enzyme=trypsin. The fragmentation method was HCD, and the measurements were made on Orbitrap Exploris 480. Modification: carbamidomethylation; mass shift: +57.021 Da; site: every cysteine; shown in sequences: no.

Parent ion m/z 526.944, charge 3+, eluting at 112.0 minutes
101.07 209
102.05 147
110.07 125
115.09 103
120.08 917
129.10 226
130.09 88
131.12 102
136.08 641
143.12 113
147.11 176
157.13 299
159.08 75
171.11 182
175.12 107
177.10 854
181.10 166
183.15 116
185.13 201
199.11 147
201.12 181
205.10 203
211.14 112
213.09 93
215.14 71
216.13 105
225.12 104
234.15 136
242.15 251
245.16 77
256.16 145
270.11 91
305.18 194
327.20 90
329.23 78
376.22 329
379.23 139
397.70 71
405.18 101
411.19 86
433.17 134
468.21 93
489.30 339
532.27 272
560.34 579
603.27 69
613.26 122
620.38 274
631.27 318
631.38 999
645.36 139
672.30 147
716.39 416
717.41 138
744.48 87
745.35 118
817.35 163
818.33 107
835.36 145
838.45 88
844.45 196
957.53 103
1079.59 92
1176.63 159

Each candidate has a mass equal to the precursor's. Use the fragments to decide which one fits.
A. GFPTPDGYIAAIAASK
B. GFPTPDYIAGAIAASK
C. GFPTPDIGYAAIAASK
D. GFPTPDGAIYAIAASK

A = GFPTPDGYIAAIAASK. Matched b and y ions: 13 for A, 10 for B, 11 for C and 11 for D.

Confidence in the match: 0.99
Fragment assignments: immonium F (120.08), y1-H2O (129.10), y1-NH3 (130.09), immonium Y (136.08), y1 (147.11), internal IA-CO (157.13), internal AS (159.08), internal PT-CO (171.11), a2 (177.10), internal PT-H2O (181.10), internal IA (185.13), internal PT (199.11), b2 (205.10), internal PD (213.09), y2-H2O (216.13), y2 (234.15), y5²⁺ (245.16), internal IAA (256.16), internal PDG (270.11), y3 (305.18), internal AAIA (327.20), y4 (376.22), internal PTPD (411.19), internal PDGY (433.17), internal PTPDG (468.21), y5 (489.30), y6 (560.34), y7 (631.38), b7 (672.30), b8-H2O (817.35), b8 (835.36), y11 (1079.59), y12 (1176.63)